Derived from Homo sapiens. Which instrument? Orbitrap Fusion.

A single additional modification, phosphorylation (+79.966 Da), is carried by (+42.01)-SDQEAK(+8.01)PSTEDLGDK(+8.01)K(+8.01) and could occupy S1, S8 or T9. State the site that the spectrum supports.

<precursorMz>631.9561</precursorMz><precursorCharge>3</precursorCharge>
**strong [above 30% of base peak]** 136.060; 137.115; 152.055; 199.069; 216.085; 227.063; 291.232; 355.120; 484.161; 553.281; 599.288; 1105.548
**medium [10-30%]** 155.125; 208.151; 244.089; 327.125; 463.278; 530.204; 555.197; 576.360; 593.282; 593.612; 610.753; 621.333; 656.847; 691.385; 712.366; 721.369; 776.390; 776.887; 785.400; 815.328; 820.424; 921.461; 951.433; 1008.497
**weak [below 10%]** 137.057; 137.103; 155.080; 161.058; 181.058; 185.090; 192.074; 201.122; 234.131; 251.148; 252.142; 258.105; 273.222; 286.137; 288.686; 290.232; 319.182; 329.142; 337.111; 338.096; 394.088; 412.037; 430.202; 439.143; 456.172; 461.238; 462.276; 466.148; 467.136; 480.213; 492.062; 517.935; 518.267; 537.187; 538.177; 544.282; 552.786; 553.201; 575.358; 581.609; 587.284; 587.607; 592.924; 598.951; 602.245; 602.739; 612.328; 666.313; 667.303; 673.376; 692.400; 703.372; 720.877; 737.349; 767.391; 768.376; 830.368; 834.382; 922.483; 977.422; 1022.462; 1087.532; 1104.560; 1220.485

What is seen for y10^2 at 553.281, y13^2 at 721.369 and y10 at 1105.548 fits S1 and does not fit S8. Fits S1, not T9: y10^2 at 553.281, y13^2 at 721.369 and y10 at 1105.548. The modification is placed on S1, which gives (+42.01)-S(+79.97)DQEAK(+8.01)PSTEDLGDK(+8.01)K(+8.01).

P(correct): 99%
Fragment ions: y1-H2O = 137.115; y1 = 155.125; int. PS = 185.090; int. AK(+8.01) = 208.151; b2-H3PO4 = 227.063; int. DQ = 244.089; int. DK(+8.01) = 252.142; int. QE = 258.105; y2-H2O = 273.222; int. PST = 286.137; y5^2 = 288.686; y2 = 291.232; int. QEA = 329.142; b3-H3PO4 = 355.120; y8^2 = 461.238; y4 = 463.278; b4-H3PO4 = 484.161; int. PSTED = 530.204; y10-H2O^2 = 544.282; y10^2 = 553.281; b5-H3PO4 = 555.197; y5 = 576.360; prec-H3PO4^3 = 599.288; b11-H3PO4^2 = 610.753; y11-H2O^2 = 612.328; y11^2 = 621.333; y12^2 = 656.847; b12-H3PO4^2 = 667.303; y6-H2O = 673.376; y6 = 691.385; y6+i = 692.400; y13-H2O^2 = 712.366; y13^2 = 721.369; y14-H2O^2 = 776.390; y14-NH3^2 = 776.887; y14^2 = 785.400; y7 = 820.424; y15-NH3^2 = 834.382; y8 = 921.461; y9 = 1008.497; y10-H2O = 1087.532; y10 = 1105.548; b11-H3PO4 = 1220.485